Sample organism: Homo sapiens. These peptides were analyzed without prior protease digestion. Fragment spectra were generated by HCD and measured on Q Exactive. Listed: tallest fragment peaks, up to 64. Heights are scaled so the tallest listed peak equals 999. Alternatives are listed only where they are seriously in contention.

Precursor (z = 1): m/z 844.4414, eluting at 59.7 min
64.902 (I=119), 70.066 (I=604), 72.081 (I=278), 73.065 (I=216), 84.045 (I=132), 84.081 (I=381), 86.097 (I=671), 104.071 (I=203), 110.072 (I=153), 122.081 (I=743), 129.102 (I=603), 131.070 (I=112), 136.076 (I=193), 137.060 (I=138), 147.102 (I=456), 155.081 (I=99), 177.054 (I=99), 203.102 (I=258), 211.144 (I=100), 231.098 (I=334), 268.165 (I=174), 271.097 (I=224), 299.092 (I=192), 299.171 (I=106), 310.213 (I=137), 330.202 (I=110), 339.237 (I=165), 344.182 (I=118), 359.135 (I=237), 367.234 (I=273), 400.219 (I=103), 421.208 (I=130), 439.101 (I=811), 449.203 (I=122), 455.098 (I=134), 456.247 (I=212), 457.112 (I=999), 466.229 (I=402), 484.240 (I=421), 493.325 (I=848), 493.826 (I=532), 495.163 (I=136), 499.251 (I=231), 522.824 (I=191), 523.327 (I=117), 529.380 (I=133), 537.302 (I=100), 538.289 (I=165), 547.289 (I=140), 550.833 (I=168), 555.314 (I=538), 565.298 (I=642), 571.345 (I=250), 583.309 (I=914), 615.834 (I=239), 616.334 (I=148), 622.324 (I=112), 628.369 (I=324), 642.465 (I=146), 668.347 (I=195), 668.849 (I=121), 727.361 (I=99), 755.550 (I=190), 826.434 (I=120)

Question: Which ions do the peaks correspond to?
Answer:
583.309	b(6)
86.097	L/I immonium
565.298	b(6)-H2O
70.066	P immonium
555.314	a(6)
484.240	b(5)
466.229	b(5)-H2O
628.369	y(7)
72.081	V immonium
367.234	GPLV internal
571.345	y(6)
456.247	a(5)
268.165	GPL internal
310.213	PLV internal
84.045	E-H2O immonium
826.434	prec-H2O
622.324	b(7)-H2O
727.361	b(8)

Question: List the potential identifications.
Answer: SEGPLVGSV (confidence 99%)